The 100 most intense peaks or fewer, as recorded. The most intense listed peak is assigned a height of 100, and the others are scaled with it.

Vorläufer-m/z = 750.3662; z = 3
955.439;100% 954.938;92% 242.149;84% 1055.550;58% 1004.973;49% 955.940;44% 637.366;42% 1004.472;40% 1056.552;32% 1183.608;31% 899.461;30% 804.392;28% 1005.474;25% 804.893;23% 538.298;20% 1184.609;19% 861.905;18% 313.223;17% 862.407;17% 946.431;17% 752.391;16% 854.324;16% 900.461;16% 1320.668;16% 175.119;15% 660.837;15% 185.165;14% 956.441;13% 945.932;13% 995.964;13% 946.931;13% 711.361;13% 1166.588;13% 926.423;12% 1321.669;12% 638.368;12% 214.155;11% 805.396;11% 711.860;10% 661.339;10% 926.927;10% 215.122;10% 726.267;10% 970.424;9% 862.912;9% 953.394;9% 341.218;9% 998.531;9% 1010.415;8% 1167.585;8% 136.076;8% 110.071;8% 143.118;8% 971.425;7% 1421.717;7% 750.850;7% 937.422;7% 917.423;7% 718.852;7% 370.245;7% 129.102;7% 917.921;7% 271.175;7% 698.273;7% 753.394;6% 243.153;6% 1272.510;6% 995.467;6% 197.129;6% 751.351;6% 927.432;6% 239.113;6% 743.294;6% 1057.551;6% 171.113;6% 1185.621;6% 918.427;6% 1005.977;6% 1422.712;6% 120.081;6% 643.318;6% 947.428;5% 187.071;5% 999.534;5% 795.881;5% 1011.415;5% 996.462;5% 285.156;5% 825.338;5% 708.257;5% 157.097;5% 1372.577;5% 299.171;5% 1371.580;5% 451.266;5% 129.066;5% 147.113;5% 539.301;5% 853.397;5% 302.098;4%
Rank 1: AGIVGEDGETHQGVFDVSYLR - 99%
Mods: none
Formula: C98H149N27O34
Calculated monoisotopic mass: 2248.0760 Da
Error: +0.3 ppm
Intensity explained: 87%
Backbone bonds with an ion: 17 of 20
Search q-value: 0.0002
Fragment assignments: 110.07 = Imm-H, 120.08 = Imm-F, 129.07 = b2, 129.10 = internal VG-28, 136.08 = Imm-Y, 143.12 = internal GI-28, 157.10 = internal VG, 171.11 = internal GI, 175.12 = y1, 187.07 = internal GE, 214.16 = a3, 239.11 = internal TH, 242.15 = b3, 243.15 = b3+i, 271.18 = y2-17, 285.16 = internal QGV, 302.10 = internal GED, 313.22 = a4, 341.22 = b4, 451.27 = y3, 538.30 = y4, 539.30 = y4+i, 637.37 = y5, 638.37 = y5+i, 660.84 = y11(2+), 661.34 = y11(2+)+i, 711.36 = y12(2+), 711.86 = y12(2+)+i, 752.39 = y6, 753.39 = y6+i, 795.88 = y14-17(2+), 804.39 = y14(2+), 804.89 = y14(2+)+i, 805.40 = y14(2+)+2i, 853.40 = y15-17(2+), 861.91 = y15(2+), 862.41 = y15(2+)+i, 862.91 = y15(2+)+2i, 899.46 = y7, 900.46 = y7+i, 917.42 = y16-18(2+), 917.92 = y16-18(2+)+i, 918.43 = y16-18(2+)+2i, 926.42 = y16(2+), 926.93 = y16(2+)+i, 927.43 = y16(2+)+2i, 945.93 = y17-18(2+), 946.43 = y17-18(2+)+i, 946.93 = y17-18(2+)+2i, 947.43 = y17-18(2+)+3i, 954.94 = y17(2+), 955.44 = y17(2+)+i, 955.94 = y17(2+)+2i, 956.44 = y17(2+)+3i, 995.47 = y18-18(2+), 995.96 = y18-17(2+), 996.46 = y18-17(2+)+i, 998.53 = y8, 999.53 = y8+i, 1004.47 = y18(2+), 1004.97 = y18(2+)+i, 1005.47 = y18(2+)+2i, 1005.98 = y18(2+)+3i, 1055.55 = y9, 1056.55 = y9+i, 1057.55 = y9+2i, 1166.59 = y10-17, 1167.59 = y10-17+i, 1183.61 = y10, 1184.61 = y10+i, 1185.62 = y10+2i, 1320.67 = y11, 1321.67 = y11+i, 1421.72 = y12, 1422.71 = y12+i

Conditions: Sample conditions: organism: microbial mat metagenome (Epsilon- and Gammaproteobacteria); material: filamentous microbial biofilm; setting: shallow-water marine gas vent, about 3 m depth; extract: total protein, Laemmli buffer and urea, in-gel trypsin digest; method: label-free nanoLC-MS/MS, C18, Q Exactive HF, data-dependent acquisition. The proteins underwent trypsin digestion.